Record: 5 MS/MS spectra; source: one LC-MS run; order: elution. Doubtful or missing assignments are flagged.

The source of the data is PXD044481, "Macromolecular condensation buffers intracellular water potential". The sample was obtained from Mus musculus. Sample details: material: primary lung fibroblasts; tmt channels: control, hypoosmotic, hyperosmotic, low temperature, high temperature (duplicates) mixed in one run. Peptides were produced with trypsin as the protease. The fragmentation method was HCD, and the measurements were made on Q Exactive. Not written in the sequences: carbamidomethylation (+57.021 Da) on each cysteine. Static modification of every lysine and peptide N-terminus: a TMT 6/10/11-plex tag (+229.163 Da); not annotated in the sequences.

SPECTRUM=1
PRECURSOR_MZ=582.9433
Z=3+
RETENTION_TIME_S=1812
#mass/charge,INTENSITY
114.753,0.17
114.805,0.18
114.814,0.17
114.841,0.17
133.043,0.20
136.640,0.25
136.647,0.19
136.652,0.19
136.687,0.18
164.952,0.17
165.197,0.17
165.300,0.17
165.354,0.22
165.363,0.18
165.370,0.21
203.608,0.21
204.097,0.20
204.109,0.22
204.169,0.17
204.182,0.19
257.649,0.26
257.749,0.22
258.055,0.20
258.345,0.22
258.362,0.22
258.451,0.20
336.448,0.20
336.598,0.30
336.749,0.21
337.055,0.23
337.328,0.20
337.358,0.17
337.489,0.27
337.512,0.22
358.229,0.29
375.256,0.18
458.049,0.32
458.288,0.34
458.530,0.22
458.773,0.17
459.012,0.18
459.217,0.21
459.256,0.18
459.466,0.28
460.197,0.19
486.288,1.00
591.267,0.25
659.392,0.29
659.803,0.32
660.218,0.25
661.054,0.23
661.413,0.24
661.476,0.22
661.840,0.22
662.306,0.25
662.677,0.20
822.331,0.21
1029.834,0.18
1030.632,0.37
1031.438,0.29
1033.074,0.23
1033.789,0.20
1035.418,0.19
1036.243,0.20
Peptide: QQPPSSACAACGQR
Confidence in the match: 0.70
Next best: none of these [0.30]
Assignments: 133.043 is immonium C(cam); 358.229 is b(1); 458.288 is a(2); 486.288 is b(2); 591.267 is y(5); 662.306 is y(6); 822.331 is y(7)

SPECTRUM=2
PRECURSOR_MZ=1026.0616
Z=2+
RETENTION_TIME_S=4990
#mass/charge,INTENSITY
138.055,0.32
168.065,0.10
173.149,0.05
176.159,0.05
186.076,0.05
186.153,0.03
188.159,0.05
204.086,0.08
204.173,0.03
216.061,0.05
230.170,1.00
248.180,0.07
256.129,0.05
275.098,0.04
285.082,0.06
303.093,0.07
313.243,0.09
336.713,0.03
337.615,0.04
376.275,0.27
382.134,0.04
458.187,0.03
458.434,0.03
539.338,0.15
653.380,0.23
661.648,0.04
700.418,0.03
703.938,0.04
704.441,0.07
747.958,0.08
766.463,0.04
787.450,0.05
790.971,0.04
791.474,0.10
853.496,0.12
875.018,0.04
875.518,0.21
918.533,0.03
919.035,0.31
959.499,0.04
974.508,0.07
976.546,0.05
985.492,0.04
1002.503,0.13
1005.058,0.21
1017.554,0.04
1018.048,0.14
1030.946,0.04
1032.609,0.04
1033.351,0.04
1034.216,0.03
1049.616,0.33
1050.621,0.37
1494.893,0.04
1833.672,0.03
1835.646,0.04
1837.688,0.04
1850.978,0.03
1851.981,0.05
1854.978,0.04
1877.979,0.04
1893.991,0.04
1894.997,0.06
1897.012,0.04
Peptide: none found

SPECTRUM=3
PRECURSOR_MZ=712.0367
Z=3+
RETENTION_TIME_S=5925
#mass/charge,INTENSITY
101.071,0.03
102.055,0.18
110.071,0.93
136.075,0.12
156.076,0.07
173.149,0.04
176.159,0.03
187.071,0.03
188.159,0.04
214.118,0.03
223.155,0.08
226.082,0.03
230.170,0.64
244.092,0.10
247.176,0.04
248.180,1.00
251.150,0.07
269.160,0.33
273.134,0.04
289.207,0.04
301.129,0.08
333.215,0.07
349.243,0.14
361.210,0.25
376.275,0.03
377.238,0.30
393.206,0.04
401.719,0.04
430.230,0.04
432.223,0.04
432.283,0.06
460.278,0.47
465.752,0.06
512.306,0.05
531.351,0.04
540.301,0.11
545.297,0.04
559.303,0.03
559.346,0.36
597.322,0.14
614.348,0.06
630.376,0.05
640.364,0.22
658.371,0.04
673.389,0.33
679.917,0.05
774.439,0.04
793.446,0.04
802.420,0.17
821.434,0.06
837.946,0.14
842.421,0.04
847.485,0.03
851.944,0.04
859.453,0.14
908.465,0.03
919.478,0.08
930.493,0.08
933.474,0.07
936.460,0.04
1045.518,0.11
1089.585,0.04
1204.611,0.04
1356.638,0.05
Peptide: not identified

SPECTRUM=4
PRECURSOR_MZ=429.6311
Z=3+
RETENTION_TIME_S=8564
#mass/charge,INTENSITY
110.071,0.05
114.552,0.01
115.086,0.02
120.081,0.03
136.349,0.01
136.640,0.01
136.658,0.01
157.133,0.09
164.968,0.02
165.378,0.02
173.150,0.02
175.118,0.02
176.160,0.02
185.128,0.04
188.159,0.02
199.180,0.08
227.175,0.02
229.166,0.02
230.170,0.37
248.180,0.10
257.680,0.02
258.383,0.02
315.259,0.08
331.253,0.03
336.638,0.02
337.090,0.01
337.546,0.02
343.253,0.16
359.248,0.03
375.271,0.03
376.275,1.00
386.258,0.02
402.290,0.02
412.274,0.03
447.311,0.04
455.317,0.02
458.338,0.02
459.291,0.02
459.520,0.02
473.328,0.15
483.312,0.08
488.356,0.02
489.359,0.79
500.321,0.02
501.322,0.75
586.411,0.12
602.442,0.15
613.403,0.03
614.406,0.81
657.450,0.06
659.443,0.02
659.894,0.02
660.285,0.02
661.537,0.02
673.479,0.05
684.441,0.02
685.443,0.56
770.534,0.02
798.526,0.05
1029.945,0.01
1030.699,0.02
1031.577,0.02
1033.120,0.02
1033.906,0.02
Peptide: ISALALLK
Confidence in the match: 0.95
Next best: none close
Assignments: 157.133 is int AL-CO; 185.128 is int AL; 199.180 is int LL-CO; 227.175 is int LL; 230.170 is tag ion; 315.259 is a(1); 343.253 is b(1); 359.248 is y(1)-NH3; 376.275 is y(1); 402.290 is a(2); 412.274 is b(2)-H2O; 473.328 is a(3); 483.312 is b(3)-H2O; 489.359 is y(2); 501.322 is b(3); 586.411 is a(4); 602.442 is y(3); 614.406 is b(4); 657.450 is a(5); 673.479 is y(4); 685.443 is b(5); 770.534 is a(6); 798.526 is b(6)

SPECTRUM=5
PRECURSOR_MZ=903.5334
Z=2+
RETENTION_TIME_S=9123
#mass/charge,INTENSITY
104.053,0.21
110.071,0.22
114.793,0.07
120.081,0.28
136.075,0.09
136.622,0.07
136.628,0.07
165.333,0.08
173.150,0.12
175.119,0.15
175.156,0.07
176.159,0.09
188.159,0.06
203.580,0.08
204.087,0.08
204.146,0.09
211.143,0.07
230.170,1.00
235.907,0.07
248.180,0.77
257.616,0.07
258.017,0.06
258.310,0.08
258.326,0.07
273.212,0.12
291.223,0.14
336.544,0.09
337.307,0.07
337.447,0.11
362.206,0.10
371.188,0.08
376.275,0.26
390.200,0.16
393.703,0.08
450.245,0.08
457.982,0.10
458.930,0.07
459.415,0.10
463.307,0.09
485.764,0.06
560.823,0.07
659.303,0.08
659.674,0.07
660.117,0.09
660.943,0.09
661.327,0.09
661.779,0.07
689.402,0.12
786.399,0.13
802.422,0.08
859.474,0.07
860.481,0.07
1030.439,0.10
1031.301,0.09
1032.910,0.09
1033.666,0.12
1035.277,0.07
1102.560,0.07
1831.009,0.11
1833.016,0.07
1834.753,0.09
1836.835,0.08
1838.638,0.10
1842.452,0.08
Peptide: not identified